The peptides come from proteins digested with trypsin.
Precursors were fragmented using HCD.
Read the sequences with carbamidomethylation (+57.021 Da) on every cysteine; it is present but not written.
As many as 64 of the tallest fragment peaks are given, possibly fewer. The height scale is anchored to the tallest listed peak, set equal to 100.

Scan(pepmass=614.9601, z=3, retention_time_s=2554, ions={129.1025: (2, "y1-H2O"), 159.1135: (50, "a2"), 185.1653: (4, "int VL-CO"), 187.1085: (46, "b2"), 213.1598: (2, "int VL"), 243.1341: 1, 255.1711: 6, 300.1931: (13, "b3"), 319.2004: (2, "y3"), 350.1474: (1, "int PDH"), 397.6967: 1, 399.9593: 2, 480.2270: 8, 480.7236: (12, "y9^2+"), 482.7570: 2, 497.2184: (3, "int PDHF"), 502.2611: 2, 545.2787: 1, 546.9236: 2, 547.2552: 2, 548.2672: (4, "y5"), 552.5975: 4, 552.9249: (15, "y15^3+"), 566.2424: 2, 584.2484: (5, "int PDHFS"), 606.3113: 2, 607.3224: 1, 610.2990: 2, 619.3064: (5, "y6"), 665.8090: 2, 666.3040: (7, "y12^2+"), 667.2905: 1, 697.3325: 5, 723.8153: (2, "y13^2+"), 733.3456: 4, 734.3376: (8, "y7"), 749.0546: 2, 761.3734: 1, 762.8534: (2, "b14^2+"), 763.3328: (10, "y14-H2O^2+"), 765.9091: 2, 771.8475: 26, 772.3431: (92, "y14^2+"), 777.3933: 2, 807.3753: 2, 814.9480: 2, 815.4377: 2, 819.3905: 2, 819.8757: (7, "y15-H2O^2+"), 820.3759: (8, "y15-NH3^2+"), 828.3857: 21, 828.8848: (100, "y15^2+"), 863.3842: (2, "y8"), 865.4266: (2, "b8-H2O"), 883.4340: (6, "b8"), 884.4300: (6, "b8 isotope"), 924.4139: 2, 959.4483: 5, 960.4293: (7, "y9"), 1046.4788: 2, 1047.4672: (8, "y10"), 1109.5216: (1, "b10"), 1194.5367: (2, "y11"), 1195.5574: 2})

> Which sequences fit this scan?
SVLPDHFSPEN[+0.9840]ANDTAK (90%)